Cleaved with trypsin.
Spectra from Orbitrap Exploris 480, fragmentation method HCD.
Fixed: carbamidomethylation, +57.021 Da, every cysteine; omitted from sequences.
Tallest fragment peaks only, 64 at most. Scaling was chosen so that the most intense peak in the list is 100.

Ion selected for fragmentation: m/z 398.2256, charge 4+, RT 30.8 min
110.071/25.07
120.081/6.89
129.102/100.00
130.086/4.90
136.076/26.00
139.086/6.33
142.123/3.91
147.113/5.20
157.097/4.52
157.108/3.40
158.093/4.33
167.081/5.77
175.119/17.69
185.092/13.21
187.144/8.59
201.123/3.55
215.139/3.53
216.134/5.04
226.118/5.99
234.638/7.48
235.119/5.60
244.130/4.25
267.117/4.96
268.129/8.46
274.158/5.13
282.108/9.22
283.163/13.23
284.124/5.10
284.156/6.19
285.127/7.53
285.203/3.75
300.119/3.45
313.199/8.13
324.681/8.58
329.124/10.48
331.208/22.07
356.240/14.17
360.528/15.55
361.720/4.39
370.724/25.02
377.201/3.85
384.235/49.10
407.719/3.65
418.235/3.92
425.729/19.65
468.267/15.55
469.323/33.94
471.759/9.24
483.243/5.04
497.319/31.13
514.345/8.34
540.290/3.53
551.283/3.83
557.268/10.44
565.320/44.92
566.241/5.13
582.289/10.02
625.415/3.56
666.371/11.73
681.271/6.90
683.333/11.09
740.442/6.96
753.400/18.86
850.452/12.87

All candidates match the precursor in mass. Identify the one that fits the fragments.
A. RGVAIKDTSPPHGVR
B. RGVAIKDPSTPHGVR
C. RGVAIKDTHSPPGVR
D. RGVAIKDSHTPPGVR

B. Matched ions (b and y): 16 for A, 19 for B, 12 for C and 12 for D.

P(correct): 99%
Annotated peaks: H immonium (110.07); int GV-CO (129.10); int GV (157.10); y1-H2O (157.11); y1-NH3 (158.09); int PS-H2O (167.08); y1 (175.12); int PS (185.09); int KD-CO (216.13); y4²⁺ (234.64); int PH (235.12); int KD (244.13); int DPS-H2O (282.11); y5²⁺ (283.16); y8³⁺ (284.16); a3 (285.20); int DPS (300.12); b3 (313.20); y6-H2O²⁺ (324.68); y3 (331.21); a4 (356.24); b7-H2O²⁺ (361.72); b7²⁺ (370.72); y7²⁺ (377.20); b4 (384.24); y8²⁺ (425.73); y4 (468.27); a5 (469.32); y9²⁺ (483.24); b5 (497.32); y5 (565.32); b6 (625.42); y6 (666.37); b7 (740.44); y7 (753.40); y8 (850.45)